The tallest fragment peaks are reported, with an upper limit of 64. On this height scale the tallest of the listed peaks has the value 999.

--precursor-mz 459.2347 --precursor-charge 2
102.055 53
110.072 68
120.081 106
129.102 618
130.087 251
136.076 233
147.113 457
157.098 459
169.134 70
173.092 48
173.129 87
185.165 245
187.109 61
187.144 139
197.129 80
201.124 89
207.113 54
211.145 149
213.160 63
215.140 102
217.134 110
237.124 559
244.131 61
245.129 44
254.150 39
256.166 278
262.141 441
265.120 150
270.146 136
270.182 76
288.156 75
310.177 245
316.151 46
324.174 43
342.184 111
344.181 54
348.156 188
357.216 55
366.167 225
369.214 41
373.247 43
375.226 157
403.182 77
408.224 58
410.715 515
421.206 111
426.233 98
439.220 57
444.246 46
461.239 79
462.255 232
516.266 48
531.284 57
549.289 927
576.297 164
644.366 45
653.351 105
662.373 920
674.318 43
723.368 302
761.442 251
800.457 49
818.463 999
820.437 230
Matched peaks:
y1	147.113
y2	310.177
y3	439.220
y5	653.351
b2	265.120
b3	366.167
y1-H2O	129.102
y1-NH3	130.087
y3-H2O	421.206
b3-H2O	348.156
b4-H2O	461.239
a2	237.124
int. TIE	344.181
imm(E)	102.055
imm(Y)	136.076
Candidate: TYTIEYK
Posterior probability: 0.99
Chemical formula: C43H64N8O14
Error: +0.7 ppm
Share of listed intensity explained: 28%
Stretches of unproven order: T1-Y2
Probably mixed in: VGVISSIDK, charge 2, m/z 459.27; its peaks: b2 157.098, b3 256.166, y2 262.141, y3 375.226, y4 462.255, y5 549.289, y6 662.373, y7 761.442, y8 818.463

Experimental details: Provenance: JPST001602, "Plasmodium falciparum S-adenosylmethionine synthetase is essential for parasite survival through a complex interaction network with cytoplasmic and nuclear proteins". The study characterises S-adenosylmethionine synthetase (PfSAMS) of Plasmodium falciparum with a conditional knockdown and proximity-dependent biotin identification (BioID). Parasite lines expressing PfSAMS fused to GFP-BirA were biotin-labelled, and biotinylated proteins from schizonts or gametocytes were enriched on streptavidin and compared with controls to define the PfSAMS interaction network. Conditions of this sample: organism: Plasmodium falciparum; strain: NF54; extract: streptavidin pull-down of biotinylated proteins; method: nanoLC-MS/MS Orbitrap Exploris 480 DDA positive mode. Digestion: trypsin. Method used for fragmentation: HCD.